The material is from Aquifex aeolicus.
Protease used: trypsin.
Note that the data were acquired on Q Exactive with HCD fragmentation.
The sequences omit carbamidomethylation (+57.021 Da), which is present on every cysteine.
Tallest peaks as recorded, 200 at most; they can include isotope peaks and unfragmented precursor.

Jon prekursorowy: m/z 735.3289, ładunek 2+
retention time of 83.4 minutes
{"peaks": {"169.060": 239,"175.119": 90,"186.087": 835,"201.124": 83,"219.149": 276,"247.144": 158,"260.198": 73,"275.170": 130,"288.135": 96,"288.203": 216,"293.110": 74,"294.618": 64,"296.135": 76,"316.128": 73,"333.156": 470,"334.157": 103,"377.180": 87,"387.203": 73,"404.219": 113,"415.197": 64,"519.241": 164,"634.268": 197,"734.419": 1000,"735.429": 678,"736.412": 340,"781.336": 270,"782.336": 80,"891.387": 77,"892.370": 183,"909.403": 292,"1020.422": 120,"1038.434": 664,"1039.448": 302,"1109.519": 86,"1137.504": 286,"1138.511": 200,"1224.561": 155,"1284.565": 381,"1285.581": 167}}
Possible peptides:
- GQFVEQFDDEGAK - 99%
PTMs: none
Chemical formula: C64H92N16O24
Theoretical neutral mass: 1468.6470 Da
Precursor mass error: -2.6 ppm
Intensity explained: 59%
Cleavages seen: 8 of 12
Source protein: Hydrogenase small subunit (mbhS1, O66894)
Taxon: Aquifex aeolicus
Neutral mass: 1468.643 Da
Explained peaks: 186.087 b2, 1038.434 y9, 333.156 b3, 1284.565 y11, 909.403 y8, 1137.504 y10, 219.149 internal FV-CO, 781.336 y7, 169.060 b2-NH3, 1138.511 y10 isotope, 634.268 y6, 892.370 y8-NH3, 519.241 y5, 247.144 internal FV, 275.170 y3, 1020.422 y9-H2O, 334.157 b3 isotope, 201.124 y2-NH3, 782.336 y7 isotope, 891.387 y8-H2O, 316.128 b3-NH3, 415.197 b4-NH3